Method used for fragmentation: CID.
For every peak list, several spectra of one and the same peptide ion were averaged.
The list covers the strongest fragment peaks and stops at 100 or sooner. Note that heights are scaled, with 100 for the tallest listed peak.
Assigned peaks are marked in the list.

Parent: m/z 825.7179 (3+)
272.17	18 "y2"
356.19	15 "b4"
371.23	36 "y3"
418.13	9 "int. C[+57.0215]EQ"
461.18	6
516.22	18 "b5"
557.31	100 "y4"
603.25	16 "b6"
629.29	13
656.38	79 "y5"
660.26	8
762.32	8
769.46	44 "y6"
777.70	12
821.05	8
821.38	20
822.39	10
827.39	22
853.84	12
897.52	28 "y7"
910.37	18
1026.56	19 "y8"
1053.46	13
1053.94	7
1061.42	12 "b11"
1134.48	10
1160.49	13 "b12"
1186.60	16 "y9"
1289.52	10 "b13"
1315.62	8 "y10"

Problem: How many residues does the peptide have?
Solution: Residues: 22.

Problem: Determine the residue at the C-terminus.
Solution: R, arginine.

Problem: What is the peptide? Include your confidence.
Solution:
- GLNAC[+57.0215]SGTGNEVEC[+57.0215]EQLVWVPR | 99%